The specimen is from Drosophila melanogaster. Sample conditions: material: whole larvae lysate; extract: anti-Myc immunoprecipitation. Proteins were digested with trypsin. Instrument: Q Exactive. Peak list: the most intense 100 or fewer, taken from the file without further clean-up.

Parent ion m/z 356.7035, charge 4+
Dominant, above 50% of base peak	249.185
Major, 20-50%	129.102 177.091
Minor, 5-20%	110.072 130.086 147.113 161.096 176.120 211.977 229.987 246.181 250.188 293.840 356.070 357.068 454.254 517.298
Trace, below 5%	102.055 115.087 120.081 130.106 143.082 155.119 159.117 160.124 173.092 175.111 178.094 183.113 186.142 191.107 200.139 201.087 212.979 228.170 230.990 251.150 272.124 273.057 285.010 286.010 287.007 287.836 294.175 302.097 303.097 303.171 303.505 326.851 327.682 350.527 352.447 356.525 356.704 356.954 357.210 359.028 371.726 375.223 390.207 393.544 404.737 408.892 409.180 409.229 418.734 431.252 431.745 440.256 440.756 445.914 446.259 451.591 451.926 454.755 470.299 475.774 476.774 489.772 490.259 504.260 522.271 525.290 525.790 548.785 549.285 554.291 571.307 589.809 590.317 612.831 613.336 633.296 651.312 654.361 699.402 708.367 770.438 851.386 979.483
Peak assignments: 147.11 y1 +K, 246.18 y2 +V, 375.22 y3 +E, 446.26 y4 +A, 517.30 y5 +A, 654.36 y6 +H, 327.68 y6++, 548.79 y10++, 612.83 y11++ +K, 408.89 y11+++, 451.59 y12+++ +K, 200.14 b2 +AK, 770.44 b7, 454.25 b8++ +H, 303.17 b8+++, 489.77 b9++ +A, 326.85 b9+++, 525.29 b10++ +A, 350.53 b10+++, 589.81 b11++ +E, 393.54 b11+++, 129.10 y1-H2O, 130.09 y1-NH3, 228.17 y2-H2O, 504.26 y9-H2O++, 183.11 b2-NH3, 352.45 parent-NH3++++, 356.70 parent++++, 272.12 int. AAE, 409.18 int. HAAE, 102.06 immonium E, 110.07 immonium H, 130.11 y1-H2O M+1, 303.51 b8+++ M+1, 356.95 parent++++ M+1, 409.23 y11+++ M+1, 451.93 y12+++ M+1, 454.76 b8++ M+1, 525.79 b10++ M+1, 549.29 y10++ M+1, 613.34 y11++ M+1
Possible sequences:
* AKKAEELHAAEVK | very high
Modified residues: none; Precursor mass error: +1.3 ppm; Explained intensity: 33%; Cleavages seen: 9 of 12; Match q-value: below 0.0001; Order not fixed by the main ion series: A4-L7